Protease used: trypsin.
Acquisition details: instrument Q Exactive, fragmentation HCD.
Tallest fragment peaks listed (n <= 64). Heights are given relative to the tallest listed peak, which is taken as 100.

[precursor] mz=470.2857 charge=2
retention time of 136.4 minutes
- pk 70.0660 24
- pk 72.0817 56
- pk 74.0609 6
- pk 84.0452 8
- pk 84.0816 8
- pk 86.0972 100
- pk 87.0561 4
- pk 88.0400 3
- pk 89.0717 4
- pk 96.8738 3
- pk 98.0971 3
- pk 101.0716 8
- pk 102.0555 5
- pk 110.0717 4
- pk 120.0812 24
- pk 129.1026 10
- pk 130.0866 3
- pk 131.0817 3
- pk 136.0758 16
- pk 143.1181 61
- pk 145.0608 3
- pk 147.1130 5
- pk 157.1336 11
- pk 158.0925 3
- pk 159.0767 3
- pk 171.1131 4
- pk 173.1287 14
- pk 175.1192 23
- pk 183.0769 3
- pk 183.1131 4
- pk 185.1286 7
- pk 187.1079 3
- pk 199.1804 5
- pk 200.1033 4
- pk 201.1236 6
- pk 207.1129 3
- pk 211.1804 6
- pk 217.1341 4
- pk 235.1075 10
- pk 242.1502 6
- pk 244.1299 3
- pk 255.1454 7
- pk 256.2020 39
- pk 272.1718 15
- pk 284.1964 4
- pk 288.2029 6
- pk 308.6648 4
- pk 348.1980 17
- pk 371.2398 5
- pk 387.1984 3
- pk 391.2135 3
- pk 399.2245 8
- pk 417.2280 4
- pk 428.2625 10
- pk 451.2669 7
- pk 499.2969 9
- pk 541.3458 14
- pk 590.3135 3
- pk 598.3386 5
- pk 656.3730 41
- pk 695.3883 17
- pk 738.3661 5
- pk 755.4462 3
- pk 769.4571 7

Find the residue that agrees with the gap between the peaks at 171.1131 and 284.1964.
A difference of 113.0833 is observed; it matches leucine or isoleucine (L/I), residue mass 113.0841.

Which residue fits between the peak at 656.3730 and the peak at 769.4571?
Gap: 113.0841 | Match: leucine or isoleucine (L/I) | Residue mass: 113.0841

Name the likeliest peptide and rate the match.
[Carbamidomethyl]-LIDIGVPR
Estimated probability: 0.90

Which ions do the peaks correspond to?
immonium P 70.0660, immonium V 72.0817, immonium L/I 86.0972, immonium D 88.0400, a1 143.1181, y1-NH3 158.0925, b1 171.1131, y1 175.1192, y2-NH3 255.1454, a2 256.2020, y2 272.1718, b2 284.1964, y3 371.2398, b3 399.2245, y4 428.2625, y5 541.3458, y6 656.3730, y7 769.4571

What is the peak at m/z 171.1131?
The identity of the m/z 171.1131 peak is b1: the first residue (L), charge 1+.

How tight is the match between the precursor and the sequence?
Against the calculated m/z of 470.2847, the error is +2.1 ppm.

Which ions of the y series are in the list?
y1, y2, y3, y4, y5, y6 and y7.

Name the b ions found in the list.
b1, b2 and b3.